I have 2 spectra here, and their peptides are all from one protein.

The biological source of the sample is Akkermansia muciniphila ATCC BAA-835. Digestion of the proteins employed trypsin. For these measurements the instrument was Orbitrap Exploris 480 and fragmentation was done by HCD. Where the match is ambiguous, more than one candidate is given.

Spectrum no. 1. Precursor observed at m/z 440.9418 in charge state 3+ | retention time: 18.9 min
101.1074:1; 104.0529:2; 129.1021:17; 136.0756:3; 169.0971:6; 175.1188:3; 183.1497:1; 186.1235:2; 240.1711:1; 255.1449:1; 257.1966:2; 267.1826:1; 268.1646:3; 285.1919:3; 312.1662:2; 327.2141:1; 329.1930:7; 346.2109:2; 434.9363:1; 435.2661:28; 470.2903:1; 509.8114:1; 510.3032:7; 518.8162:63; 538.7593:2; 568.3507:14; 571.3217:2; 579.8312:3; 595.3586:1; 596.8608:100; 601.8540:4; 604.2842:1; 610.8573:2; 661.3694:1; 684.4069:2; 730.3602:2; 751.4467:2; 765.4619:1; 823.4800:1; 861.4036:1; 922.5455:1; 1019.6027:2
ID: KGVPVRLEIGPR [99%]
Ion assignments:
101.1074:1 = a1; 104.0529:2 = ?; 129.1021:17 = ?; 136.0756:3 = ?; 169.0971:6 = b2-NH3; 175.1188:3 = y1; 183.1497:1 = ?; 186.1235:2 = b2; 240.1711:1 = ?; 255.1449:1 = y2-NH3; 257.1966:2 = a3; 267.1826:1 = b3-H2O; 268.1646:3 = b3-NH3; 285.1919:3 = b3; 312.1662:2 = y3-NH3; 327.2141:1 = ?; 329.1930:7 = y3; 346.2109:2 = y9+++; 434.9363:1 = precursor-H2O+++; 435.2661:28 = precursor-NH3+++; 470.2903:1 = y8++; 509.8114:1 = y9-H2O++; 510.3032:7 = y9-NH3++; 518.8162:63 = y9++; 538.7593:2 = ?; 568.3507:14 = y10++; 571.3217:2 = y5; 579.8312:3 = ?; 595.3586:1 = int(PVRLE); 596.8608:100 = y11++; 601.8540:4 = ?; 604.2842:1 = ?; 610.8573:2 = ?; 661.3694:1 = ?; 684.4069:2 = y6; 730.3602:2 = ?; 751.4467:2 = ?; 765.4619:1 = ?; 823.4800:1 = y7-NH3; 861.4036:1 = ?; 922.5455:1 = y8-NH3; 1019.6027:2 = y9-NH3

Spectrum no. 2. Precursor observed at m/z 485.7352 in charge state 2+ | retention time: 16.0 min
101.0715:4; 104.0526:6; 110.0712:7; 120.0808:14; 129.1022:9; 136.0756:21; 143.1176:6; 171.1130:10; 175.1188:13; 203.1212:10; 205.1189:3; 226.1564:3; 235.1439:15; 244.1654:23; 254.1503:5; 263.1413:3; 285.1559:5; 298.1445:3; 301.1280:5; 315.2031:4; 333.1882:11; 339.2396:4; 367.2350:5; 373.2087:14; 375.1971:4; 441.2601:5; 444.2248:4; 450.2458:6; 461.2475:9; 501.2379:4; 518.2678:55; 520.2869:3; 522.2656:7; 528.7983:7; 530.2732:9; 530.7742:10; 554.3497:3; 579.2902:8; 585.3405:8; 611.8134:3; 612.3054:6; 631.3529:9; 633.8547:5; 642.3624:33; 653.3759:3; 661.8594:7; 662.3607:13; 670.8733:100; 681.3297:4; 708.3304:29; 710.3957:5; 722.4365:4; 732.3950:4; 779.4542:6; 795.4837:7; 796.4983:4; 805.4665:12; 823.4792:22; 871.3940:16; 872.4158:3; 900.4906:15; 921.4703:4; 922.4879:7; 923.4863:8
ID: VYEEFQR [99%]
Ion assignments:
101.0715:4 = Q immonium; 104.0526:6 = ?; 110.0712:7 = ?; 120.0808:14 = F immonium; 129.1022:9 = ?; 136.0756:21 = Y immonium; 143.1176:6 = ?; 171.1130:10 = ?; 175.1188:13 = y1; 203.1212:10 = ?; 205.1189:3 = ?; 226.1564:3 = ?; 235.1439:15 = a2; 244.1654:23 = ?; 254.1503:5 = ?; 263.1413:3 = b2; 285.1559:5 = ?; 298.1445:3 = ?; 301.1280:5 = ?; 315.2031:4 = ?; 333.1882:11 = ?; 339.2396:4 = ?; 367.2350:5 = ?; 373.2087:14 = ?; 375.1971:4 = ?; 441.2601:5 = ?; 444.2248:4 = ?; 450.2458:6 = y3; 461.2475:9 = ?; 501.2379:4 = ?; 518.2678:55 = ?; 520.2869:3 = ?; 522.2656:7 = ?; 528.7983:7 = ?; 530.2732:9 = ?; 530.7742:10 = ?; 554.3497:3 = ?; 579.2902:8 = y4; 585.3405:8 = ?; 611.8134:3 = ?; 612.3054:6 = ?; 631.3529:9 = ?; 633.8547:5 = ?; 642.3624:33 = ?; 653.3759:3 = ?; 661.8594:7 = ?; 662.3607:13 = ?; 670.8733:100 = ?; 681.3297:4 = ?; 708.3304:29 = y5; 710.3957:5 = ?; 722.4365:4 = ?; 732.3950:4 = ?; 779.4542:6 = ?; 795.4837:7 = ?; 796.4983:4 = ?; 805.4665:12 = ?; 823.4792:22 = ?; 871.3940:16 = y6; 872.4158:3 = ?; 900.4906:15 = ?; 921.4703:4 = ?; 922.4879:7 = ?; 923.4863:8 = ?
Probably mixed in: LGNIRPATIGQASR (3+, m/z 485.28): b2 171.1130, b3 285.1559, y3 333.1882, y4 461.2475, y5 518.2678, y6 631.3529, y7 732.3950, b8 823.4792, y9 900.4906

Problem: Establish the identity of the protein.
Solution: Proline--tRNA ligase (proS, B2UL92).

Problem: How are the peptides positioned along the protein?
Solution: VYEEFQR (198-204), KGVPVRLEIGPR (364-375).

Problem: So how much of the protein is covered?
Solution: They cover 4% of the protein, 19 of its 506 residues.